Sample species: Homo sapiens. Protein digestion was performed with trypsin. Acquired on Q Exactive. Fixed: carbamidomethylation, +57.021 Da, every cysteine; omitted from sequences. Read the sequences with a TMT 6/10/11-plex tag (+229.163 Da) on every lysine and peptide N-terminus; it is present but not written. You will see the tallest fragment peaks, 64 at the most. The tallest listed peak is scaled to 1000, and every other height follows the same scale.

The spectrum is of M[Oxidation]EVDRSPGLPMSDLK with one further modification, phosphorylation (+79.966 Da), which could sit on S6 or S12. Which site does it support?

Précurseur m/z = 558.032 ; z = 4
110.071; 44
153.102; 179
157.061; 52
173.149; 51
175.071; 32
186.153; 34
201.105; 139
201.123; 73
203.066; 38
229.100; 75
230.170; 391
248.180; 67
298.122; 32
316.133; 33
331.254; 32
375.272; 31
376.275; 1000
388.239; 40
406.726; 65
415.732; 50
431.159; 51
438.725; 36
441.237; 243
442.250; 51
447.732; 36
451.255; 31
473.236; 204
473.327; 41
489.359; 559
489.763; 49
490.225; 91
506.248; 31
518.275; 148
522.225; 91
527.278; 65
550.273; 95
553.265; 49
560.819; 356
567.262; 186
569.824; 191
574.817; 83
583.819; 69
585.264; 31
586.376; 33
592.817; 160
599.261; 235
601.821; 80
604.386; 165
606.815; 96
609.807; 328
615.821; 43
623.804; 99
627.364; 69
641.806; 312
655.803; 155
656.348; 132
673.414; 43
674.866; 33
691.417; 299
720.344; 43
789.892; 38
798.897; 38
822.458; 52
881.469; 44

The modification sits at S6, so the peptide is M[Oxidation]EVDRS[Phospho]PGLPMSDLK. With the modification on S6 there is a fit to b8^2 at 599.261, b9^2 at 655.803 and y4 at 691.417; with it on S12 there is not.

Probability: 99%
What each peak is: SD-CO internal = 175.071 | PM-CO internal = 201.105 | SD internal = 203.066 | PM internal = 229.100 | tag ion = 230.170 | PMS-H2O internal = 298.122 | PMS internal = 316.133 | y1 = 376.275 | PMSD internal = 431.159 | b5^2 = 438.725 | b2-CH4SO = 442.250 | y6-H2O^2 = 451.255 | b6-H3PO4^2 = 473.236 | y2 = 489.359 | b2 = 506.248 | b6^2 = 522.225 | b8-H3PO4^2 = 550.273 | y3-H2O = 586.376 | b8^2 = 599.261 | y3 = 604.386 | b9-H3PO4^2 = 606.815 | b9^2 = 655.803 | b4-CH4SO = 656.348 | y4-H2O = 673.414 | y4 = 691.417 | b4 = 720.344 | y5 = 822.458